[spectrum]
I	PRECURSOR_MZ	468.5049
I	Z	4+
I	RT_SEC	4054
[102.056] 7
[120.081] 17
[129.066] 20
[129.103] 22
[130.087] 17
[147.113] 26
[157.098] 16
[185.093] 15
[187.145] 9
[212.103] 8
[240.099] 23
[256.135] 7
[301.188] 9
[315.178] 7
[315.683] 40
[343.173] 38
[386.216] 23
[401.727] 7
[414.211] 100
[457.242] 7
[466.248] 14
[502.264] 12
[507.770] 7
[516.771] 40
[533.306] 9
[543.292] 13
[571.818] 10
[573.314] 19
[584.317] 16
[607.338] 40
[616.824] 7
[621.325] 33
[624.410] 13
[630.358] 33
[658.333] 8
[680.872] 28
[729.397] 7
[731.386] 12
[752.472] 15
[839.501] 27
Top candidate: RGEAPFAQRIDPTREK
Match confidence: near certain
Elemental formula: C80H131N27O25
Monoisotopic mass: 1869.9809 Da
Mass error: +5.1 ppm
Intensity explained: 60%
Cleavages seen: 8 of 15
Protein match: Cytochrome c oxidase assembly factor 3 homolog, mitochondrial (COA3, Q9Y2R0)
Location: 14-29
Taxon: Homo sapiens
Order not fixed by the main ion series: R1-E3, Q8-D11, T13-E15
Fragment ions: 102.056 [Imm-E] | 120.081 [Imm-F] | 129.103 [y1-18] | 130.087 [y1-17] | 147.113 [y1] | 256.135 [b5^2] | 315.178 [a3] | 315.683 [y5^2] | 343.173 [b3] | 386.216 [a4] | 414.211 [b4] | 533.306 [y4] | 571.818 [y9^2] | 607.338 [y10^2] | 621.325 [b11^2] | 630.358 [y5] | 658.333 [b6] | 680.872 [y11^2] | 729.397 [y12^2]

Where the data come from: Biological source: Homo sapiens. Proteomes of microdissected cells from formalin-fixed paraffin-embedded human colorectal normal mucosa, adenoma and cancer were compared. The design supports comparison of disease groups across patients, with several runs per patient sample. The sample: material: colorectal tissue, microdissected cells (FFPE); clinical group: cancer. Digestion enzyme: trypsin. The peptide ions were fragmented by HCD.